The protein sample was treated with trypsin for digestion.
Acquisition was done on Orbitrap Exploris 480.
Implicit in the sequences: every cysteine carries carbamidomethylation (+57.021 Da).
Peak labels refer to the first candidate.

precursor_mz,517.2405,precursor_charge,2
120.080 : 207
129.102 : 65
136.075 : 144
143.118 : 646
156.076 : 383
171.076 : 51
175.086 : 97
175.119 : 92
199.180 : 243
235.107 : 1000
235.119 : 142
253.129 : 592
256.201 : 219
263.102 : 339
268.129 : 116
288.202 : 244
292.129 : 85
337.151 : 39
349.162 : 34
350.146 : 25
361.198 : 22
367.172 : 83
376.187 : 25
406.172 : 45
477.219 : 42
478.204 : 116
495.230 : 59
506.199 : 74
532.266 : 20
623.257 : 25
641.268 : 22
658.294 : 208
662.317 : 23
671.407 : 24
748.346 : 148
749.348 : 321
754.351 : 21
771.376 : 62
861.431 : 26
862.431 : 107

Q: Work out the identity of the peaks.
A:
  120.08 Imm-F
  136.08 Imm-Y
  156.08 y1
  235.11 a2
  235.12 y2-H2O
  253.13 y2
  263.10 b2
  292.13 YQ internal
  349.16 y3-H2O
  350.15 y3-NH3
  367.17 y3
  376.19 b3
  406.17 YQN internal
  477.22 y4-H2O
  478.20 y4-NH3
  495.23 y4
  641.27 y5-NH3
  658.29 y5
  754.35 y6-NH3
  771.38 y6

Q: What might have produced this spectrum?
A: {"DFIYQNPH": "99%"}

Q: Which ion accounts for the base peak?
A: That peak, m/z 235.107, is a2: the first 2 residues (DF), charge 1+, minus CO.

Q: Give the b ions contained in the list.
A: b2 and b3.